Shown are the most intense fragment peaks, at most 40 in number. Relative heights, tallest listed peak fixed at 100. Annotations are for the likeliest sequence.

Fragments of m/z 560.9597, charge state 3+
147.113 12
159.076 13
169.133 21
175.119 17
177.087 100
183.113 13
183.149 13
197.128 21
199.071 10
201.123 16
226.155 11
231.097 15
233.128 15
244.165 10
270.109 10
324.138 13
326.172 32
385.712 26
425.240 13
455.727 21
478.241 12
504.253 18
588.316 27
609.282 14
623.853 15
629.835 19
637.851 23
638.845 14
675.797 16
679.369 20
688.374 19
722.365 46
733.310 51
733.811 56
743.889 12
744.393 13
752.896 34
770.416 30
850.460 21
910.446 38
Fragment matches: {"y2": 177.087, "b2": 226.155, "b4": 478.241, "b5": 609.282, "b6": 722.365, "b7": 850.460, "b10(2+)": 588.316, "b11(2+)": 637.851, "b12(2+)": 688.374, "b13(2+)": 752.896, "y2-18": 159.076, "b12-18(2+)": 679.369, "b13-18(2+)": 743.889, "internal PV-28": 169.133, "internal VT-18": 183.113, "internal PV": 197.128, "internal VT": 201.123, "internal TE": 231.097, "internal PVE": 326.172, "internal PVEV": 425.240, "b13-18(2+)+i": 744.393}
Plausible peptides: {"KPDHMIKPVEVTESA": "99%"}
Chemical formula: C73H121N19O24S | Monoisotopic mass: 1679.8553 Da | Matched intensity: 55% | Bond coverage: 9 of 14 | Species: Homo sapiens | Measured neutral mass: 1679.857 Da | Peptide ends: one end was not made by the enzyme

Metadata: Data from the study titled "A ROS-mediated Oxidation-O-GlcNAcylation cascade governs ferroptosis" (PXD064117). Organism(s): Homo sapiens. The proteins underwent trypsin digestion. The mass spectrometer used was Orbitrap Fusion Lumos, with HCD as the fragmentation method.